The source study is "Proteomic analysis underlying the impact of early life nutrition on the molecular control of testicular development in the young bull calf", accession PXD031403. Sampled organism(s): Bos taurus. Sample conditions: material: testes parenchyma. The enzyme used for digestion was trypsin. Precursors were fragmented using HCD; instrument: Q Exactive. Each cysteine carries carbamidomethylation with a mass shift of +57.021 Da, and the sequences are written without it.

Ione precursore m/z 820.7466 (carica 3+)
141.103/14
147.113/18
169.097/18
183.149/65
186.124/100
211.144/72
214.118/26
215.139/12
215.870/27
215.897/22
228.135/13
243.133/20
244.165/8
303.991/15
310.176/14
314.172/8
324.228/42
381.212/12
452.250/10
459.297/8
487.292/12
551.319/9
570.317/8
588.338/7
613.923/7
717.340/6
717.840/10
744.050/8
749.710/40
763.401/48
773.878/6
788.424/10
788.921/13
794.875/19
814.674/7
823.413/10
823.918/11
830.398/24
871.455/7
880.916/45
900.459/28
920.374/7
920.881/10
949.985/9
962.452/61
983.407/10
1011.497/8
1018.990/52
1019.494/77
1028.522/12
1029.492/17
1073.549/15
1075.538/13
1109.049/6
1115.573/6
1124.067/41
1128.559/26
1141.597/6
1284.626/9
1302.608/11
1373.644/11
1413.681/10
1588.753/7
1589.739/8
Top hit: NVPILYTASQACLQ[+0.9840]HPDVAAYK (prob. 65%); else NVPILYTASQ[+0.9840]ACLQHPDVAAYK (prob. 30%)
Localization is not certain.
Source protein: Catenin alpha-1 (CTNNA1, Q3MHM6)
Measured neutral mass: 2459.218 Da
Marked peaks (first sequence): y1 147.113 | y2 310.176 | y3 381.212 | y4 452.250 | y5 551.319 | y7 763.401 | y8 900.459 | y9 1029.492 | y11 1302.608 | y12 1373.644 | y14 1588.753 | y14++ 794.875 | y15++ 830.398 | y16++ 880.916 | y17++ 962.452 | y18++ 1018.990 | y19++ 1075.538 | y20++ 1124.067 | y20+++ 749.710 | b2 214.118 | y9-H2O 1011.497 | y11-H2O 1284.626 | b11-NH3 1141.597 | a2 186.124 | int. PI-CO 183.149 | int. PI 211.144 | int. LQ[+0.9840]-CO 215.139 | int. LQ[+0.9840] 243.133 | int. PIL 324.228 | int. PILY 487.292 | int. PILYT 588.338 | y18++ 13C 1019.494